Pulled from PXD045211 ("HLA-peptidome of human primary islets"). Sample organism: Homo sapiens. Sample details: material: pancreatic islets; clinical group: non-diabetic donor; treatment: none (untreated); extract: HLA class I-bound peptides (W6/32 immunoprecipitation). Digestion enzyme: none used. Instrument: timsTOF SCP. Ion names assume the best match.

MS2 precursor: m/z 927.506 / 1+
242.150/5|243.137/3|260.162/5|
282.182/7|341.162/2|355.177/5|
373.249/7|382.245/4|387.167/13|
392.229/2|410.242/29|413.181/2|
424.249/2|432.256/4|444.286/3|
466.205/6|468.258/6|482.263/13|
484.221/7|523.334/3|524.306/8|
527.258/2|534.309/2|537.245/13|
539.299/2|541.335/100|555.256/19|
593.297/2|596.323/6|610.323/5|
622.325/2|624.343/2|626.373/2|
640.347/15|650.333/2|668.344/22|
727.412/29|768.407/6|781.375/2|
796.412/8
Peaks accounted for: [(242.150, "y2-H2O"), (260.162, "y2"), (282.182, "internal PAL"), (355.177, "internal AWP"), (373.249, "y3"), (387.167, "b3"), (410.242, "internal PALQ"), (444.286, "y4"), (466.205, "b4-H2O"), (468.258, "internal WPAL"), (484.221, "b4"), (524.306, "y5-NH3"), (527.258, "a5"), (537.245, "b5-H2O"), (541.335, "y5"), (555.256, "b5"), (640.347, "a6"), (650.333, "b6-H2O"), (668.344, "b6"), (727.412, "y6"), (768.407, "a7"), (796.412, "b7")]
Sequence: EAWPALQI (confident, 99%)
Mods: none | Elemental formula: C44H66N10O12 | Theoretical neutral mass: 926.4862 Da | Cleavages seen: 6 of 7 | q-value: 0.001 | Protein's organism: Homo sapiens | Neutral mass: 926.499 Da